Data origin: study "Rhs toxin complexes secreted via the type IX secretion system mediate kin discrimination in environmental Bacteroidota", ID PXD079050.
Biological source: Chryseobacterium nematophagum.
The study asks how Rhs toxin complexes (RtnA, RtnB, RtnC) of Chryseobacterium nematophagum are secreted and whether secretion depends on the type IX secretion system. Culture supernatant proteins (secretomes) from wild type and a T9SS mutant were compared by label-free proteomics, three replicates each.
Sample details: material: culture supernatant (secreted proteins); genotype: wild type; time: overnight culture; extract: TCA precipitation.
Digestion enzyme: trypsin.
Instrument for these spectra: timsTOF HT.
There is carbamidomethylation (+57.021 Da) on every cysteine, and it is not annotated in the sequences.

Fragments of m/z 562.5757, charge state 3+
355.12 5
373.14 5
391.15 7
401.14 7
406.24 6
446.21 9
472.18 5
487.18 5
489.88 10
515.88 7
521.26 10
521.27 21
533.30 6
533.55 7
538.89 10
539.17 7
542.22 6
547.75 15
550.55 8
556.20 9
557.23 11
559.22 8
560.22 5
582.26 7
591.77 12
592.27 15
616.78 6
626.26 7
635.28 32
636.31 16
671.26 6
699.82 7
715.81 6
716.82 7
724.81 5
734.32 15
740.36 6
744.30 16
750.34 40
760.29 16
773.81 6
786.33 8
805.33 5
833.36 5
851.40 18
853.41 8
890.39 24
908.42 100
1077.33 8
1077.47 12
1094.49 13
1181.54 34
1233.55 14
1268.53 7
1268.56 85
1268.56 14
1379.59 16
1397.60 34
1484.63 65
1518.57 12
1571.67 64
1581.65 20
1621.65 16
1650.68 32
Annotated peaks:
y3 406.24
y4 521.27
y5 636.31
y6 750.34
y7 851.40
y8 908.42
y9 1094.49
y9^2 547.75
y10 1181.54
y11 1268.56
y12 1397.60
y13 1484.63
y14 1571.67
y14^2 786.33
y8-18 890.39
y9-17 1077.47
y10-18^2 582.26
y11-17^2 626.26
y12-18 1379.59
y13-17^2 734.32
b5-18 487.18
b7-18 760.29
First choice: NSSQ(+0.98)SSWGTNDDMKK (0.40); or N(+0.98)SSQSSWGTNDDMKK (0.30); or NSSQSSWGTNDDMKK as its M+1 isotope (0.20)
Measured neutral mass: 1684.705 Da